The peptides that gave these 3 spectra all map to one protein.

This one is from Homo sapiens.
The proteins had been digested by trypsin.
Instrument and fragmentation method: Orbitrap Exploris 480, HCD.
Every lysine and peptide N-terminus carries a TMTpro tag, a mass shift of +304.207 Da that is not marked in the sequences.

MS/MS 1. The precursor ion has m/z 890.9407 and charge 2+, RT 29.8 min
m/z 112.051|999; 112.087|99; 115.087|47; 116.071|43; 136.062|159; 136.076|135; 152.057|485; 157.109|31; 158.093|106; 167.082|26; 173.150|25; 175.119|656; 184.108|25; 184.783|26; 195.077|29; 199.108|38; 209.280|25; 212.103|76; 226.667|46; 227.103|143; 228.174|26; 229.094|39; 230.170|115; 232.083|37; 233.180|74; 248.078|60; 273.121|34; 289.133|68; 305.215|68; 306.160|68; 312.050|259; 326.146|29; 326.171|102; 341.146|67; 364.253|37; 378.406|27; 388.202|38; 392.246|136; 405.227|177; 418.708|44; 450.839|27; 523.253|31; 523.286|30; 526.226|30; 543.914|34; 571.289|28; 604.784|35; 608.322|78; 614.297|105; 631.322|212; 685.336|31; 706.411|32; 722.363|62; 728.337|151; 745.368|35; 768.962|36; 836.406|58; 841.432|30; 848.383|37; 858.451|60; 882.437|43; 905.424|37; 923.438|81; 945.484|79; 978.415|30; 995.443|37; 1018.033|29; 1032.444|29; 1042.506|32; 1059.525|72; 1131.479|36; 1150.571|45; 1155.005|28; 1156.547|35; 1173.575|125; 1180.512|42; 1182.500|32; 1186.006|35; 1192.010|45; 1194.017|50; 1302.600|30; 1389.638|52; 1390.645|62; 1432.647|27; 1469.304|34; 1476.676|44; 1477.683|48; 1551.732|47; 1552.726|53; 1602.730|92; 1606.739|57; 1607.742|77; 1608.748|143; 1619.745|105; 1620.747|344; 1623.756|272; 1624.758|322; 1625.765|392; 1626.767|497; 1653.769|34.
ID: SSENNSLNPEVMR (firm, 99%)
Fragment ions: y1 at 175.119, y2 at 306.160, y3 at 405.227, y5 at 631.322, y6 at 745.368, y7 at 858.451, y8 at 945.484, y9 at 1059.525, y10 at 1173.575, y11 at 1302.600, y12 at 1389.638, b1 at 392.246, b3 at 608.322, b4 at 722.363, b5 at 836.406, b6 at 923.438, b8 at 1150.571, y1-H2O at 157.109, y1-NH3 at 158.093, y2-NH3 at 289.133, y3-NH3 at 388.202, y5-NH3 at 614.297, y6-NH3 at 728.337, y7-NH3 at 841.432, y9-NH3 at 1042.506, y10-NH3 at 1156.547, b6-H2O at 905.424, a1 at 364.253, parent-NH3++ at 882.437, internal PEV at 326.171, internal NPE at 341.146, imm(R-NH3) at 112.087, cleaved tag at 305.215, y12 isotope at 1390.645

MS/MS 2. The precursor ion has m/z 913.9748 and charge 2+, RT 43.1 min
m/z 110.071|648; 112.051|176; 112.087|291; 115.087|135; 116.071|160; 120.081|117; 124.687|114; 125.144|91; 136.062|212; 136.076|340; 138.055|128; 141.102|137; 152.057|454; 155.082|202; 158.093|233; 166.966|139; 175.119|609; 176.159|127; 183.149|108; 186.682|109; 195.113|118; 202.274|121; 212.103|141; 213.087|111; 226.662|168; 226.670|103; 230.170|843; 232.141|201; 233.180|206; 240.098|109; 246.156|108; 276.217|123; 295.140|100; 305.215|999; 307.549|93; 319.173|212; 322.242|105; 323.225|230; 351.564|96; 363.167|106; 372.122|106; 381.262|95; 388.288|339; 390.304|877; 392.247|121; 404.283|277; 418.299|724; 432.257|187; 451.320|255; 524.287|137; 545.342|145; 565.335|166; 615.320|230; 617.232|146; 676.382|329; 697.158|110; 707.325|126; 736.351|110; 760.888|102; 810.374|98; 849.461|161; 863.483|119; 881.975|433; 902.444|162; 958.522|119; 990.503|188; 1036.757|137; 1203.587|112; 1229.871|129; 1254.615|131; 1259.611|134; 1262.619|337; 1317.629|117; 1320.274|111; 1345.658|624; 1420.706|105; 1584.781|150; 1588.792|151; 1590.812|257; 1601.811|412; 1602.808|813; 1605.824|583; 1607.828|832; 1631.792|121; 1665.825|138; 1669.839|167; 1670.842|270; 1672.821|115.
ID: IM(+15.99)GGASANEMLLSGR (firm, 99%)
Fragment ions: y1 at 175.119, y2 at 232.141, y3 at 319.173, y4 at 432.257, y5 at 545.342, y6 at 676.382, y9 at 990.503, y13 at 1262.619, b1 at 418.299, b2 at 565.335, y1-NH3 at 158.093, y8-NH3 at 902.444, y14-CH4SO at 1345.658, a1 at 390.304, parent-CH4SO++ at 881.975, imm(R-NH3) at 112.087, cleaved tag at 305.215

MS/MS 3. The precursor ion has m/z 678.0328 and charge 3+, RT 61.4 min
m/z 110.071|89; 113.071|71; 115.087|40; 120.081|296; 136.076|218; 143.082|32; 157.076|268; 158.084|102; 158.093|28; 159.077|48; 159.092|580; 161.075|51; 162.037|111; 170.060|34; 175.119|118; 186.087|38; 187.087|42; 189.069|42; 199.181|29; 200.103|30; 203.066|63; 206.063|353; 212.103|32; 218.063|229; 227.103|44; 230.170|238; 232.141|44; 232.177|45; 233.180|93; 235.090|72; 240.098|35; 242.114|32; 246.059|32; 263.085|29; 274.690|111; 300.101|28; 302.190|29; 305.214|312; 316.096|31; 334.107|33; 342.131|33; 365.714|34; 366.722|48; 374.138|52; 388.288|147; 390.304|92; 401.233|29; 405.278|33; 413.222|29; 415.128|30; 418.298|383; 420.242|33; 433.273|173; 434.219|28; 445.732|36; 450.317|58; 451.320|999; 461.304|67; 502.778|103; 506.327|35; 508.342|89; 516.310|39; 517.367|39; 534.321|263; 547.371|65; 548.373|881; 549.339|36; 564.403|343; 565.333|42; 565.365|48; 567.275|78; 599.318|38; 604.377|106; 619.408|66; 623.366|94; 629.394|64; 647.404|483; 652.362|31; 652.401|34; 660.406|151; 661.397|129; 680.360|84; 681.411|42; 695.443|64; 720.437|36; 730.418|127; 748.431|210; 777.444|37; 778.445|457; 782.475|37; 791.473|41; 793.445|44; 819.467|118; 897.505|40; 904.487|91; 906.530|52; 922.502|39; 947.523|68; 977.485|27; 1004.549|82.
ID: IWGSAQGMDSMLK (firm, 99%)
Fragment ions: y1 at 451.320, y2 at 564.403, y3 at 695.443, y4 at 782.475, y5 at 897.505, b1 at 418.298, b2 at 604.377, b3 at 661.397, b4 at 748.431, b5 at 819.467, b6 at 947.523, b7 at 1004.549, b4-H2O at 730.418, a1 at 390.304, a4 at 720.437, a5 at 791.473, internal MDS-H2O at 316.096, internal MDS at 334.107, imm(W) at 159.092, cleaved tag at 305.214

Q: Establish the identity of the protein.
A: Chromodomain Y-like protein (CDYL, Q9Y232).

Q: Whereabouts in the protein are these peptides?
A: SSENNSLNPEVMR (361-373), IMGGASANEMLLSGR (493-507), IWGSAQGMDSMLK (577-589).

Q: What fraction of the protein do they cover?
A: The sequence coverage is 41 of 598 residues, equal to 7%.